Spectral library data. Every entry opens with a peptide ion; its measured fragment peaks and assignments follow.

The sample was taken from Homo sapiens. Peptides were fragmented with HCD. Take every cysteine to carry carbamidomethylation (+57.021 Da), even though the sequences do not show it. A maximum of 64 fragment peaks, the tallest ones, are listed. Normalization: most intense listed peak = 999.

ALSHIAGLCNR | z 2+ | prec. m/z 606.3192
110.071 = 328 "imm H"
120.081 = 60
129.102 = 90
133.043 = 46 "imm C(cam)"
136.076 = 51
143.118 = 82 "GL-CO internal"
147.113 = 61
157.133 = 131 "a2"
158.093 = 32 "y1-NH3"
171.113 = 28 "GL internal"
175.119 = 143 "y1"
179.093 = 45
185.128 = 76 "b2"
197.103 = 112 "SH-CO internal"
201.124 = 51 "LS internal"
207.088 = 48 "SH-H2O internal"
208.072 = 43
209.103 = 36
213.087 = 54
222.095 = 30
223.155 = 127 "HI-CO internal"
225.098 = 330 "SH internal"
228.134 = 31
229.118 = 79
233.165 = 47
251.150 = 66 "HI internal"
272.136 = 46 "y2-NH3"
277.166 = 35
289.163 = 28 "y2"
290.873 = 21
294.181 = 28
320.173 = 50 "LSH-H2O internal"
338.182 = 143 "LSH internal"
381.224 = 156 "a4"
391.208 = 140 "b4-H2O"
402.180 = 31 "AGLC internal"
409.219 = 280 "b4"
421.193 = 36
427.182 = 44
432.167 = 53 "y3-NH3"
449.194 = 36 "y3"
470.741 = 125 "y8++"
494.309 = 51 "a5"
514.259 = 84 "y9++"
522.304 = 97 "b5"
562.278 = 52 "y4"
588.298 = 37
590.251 = 21
593.341 = 26 "b6"
602.277 = 22 "y5-NH3"
619.297 = 339 "y5"
673.311 = 54 "y6-NH3"
678.406 = 150
690.334 = 999 "y6"
700.705 = 22
712.413 = 27
740.368 = 53
772.185 = 28
803.418 = 713 "y7"
851.683 = 22
853.446 = 34
940.480 = 105 "y8"
951.526 = 52
1027.512 = 159 "y9"
ID confidence: 0.99